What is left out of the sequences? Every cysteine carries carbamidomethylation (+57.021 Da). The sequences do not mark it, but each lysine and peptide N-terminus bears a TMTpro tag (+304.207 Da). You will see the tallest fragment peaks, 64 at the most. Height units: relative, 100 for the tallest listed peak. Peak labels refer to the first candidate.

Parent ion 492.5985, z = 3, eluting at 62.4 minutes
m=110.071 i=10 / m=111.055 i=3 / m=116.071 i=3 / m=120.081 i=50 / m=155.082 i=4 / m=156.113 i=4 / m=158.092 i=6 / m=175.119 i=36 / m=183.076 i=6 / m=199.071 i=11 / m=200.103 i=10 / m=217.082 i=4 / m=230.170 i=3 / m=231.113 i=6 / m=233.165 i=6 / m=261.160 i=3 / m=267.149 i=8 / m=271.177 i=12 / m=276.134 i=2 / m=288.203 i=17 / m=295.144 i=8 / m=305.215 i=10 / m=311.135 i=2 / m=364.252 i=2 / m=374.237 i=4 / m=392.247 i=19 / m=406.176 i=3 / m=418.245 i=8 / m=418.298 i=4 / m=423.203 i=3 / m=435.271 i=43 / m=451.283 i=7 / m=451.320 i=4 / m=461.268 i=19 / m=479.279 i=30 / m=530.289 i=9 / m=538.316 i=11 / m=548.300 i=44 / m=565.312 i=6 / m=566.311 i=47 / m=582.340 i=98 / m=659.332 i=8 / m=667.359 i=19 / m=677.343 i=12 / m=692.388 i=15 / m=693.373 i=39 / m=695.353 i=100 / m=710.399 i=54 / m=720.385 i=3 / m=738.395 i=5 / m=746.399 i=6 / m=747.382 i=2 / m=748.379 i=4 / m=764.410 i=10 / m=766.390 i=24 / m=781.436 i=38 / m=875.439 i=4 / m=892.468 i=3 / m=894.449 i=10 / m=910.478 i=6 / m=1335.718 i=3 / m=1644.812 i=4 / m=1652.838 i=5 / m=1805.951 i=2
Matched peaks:
| m/z | ion |
|---|---|
| 175.119 | y1+ |
| 288.203 | y2+ |
| 435.271 | y3+ |
| 582.340 | y4+ |
| 710.399 | y5+ |
| 781.436 | y6+ |
| 910.478 | y7+ |
| 392.247 | b1+ |
| 479.279 | b2+ |
| 566.311 | b3+ |
| 695.353 | b4+ |
| 766.390 | b5+ |
| 894.449 | b6+ |
| 158.092 | y1-NH3+ |
| 271.177 | y2-NH3+ |
| 418.245 | y3-NH3+ |
| 565.312 | y4-NH3+ |
| 693.373 | y5-NH3+ |
| 764.410 | y6-NH3+ |
| 892.468 | y7-H2O+ |
| 461.268 | b2-H2O+ |
| 548.300 | b3-H2O+ |
| 677.343 | b4-H2O+ |
| 748.379 | b5-H2O+ |
| 364.252 | a1+ |
| 451.283 | a2+ |
| 538.316 | a3+ |
| 667.359 | a4+ |
| 738.395 | p++ |
| 199.071 | SE-H2O internal |
| 200.103 | AQ internal |
| 217.082 | SE internal |
| 233.165 | FL-CO internal |
| 261.160 | FL internal |
| 267.149 | FF-CO internal |
| 276.134 | QF internal |
| 295.144 | FF internal |
| 423.203 | QFF internal |
| 120.081 | immonium F |
| 305.215 | whole tag |
Candidates, best first:
1) SSSEAQFFLR, probability 99%
Modified residues: only the fixed ones | Molecular formula: C60[13C]7H103N15[15N]2O20 | Cleavages seen: 9 of 9 | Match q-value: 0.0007 | Species: Rattus norvegicus | Residues the ladder does not order: none

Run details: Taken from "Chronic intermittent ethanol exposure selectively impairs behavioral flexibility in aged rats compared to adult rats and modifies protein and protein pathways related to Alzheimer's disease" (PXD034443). Sample from Rattus norvegicus. Peptides were produced with trypsin as the protease. Spectra were acquired on Q Exactive HF.